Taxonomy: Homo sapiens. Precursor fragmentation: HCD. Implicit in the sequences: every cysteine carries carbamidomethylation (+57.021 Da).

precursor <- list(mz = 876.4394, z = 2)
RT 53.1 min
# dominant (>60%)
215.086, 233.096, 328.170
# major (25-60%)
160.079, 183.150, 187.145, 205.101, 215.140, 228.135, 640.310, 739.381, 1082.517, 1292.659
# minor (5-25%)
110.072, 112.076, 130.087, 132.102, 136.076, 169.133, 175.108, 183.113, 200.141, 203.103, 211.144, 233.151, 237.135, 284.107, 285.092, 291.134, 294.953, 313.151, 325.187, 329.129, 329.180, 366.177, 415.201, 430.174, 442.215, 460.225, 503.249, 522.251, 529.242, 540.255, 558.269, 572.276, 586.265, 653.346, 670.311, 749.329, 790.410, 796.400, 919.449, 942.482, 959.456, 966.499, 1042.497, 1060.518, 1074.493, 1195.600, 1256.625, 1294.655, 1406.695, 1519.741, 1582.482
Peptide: MTINPIYEHVGYTTL (0.99)
Modified residues: none | Chemical formula: C80H122N18O24S | Calculated mass: 1750.8600 Da | Bonds covered: 10 of 14 | Measured neutral mass: 1750.864 Da | Stretches of unproven order: M1-T2, V10-T13
Peak identities:
mz,ion
110.072,immonium H
132.102,y1
136.076,immonium Y
175.108,int TT-CO
183.150,int PI-CO
200.141,int IN-CO
203.103,int TT
205.101,a2
211.144,int PI
215.086,b2-H2O
215.140,y2-H2O
228.135,int IN
233.096,b2
233.151,y2
237.135,int HV
325.187,int INP
328.170,b3-H2O
329.180,int TIN
366.177,int EHV
430.174,int YEH
442.215,b4-H2O
460.225,b4
503.249,int PIYE
529.242,int YEHV
540.255,b5-NH3
640.310,int PIYEH
653.346,y6
739.381,int PIYEHV
790.410,y7
919.449,y8
1082.517,y9
1195.600,y10
1292.659,y11
1406.695,y12
1519.741,b13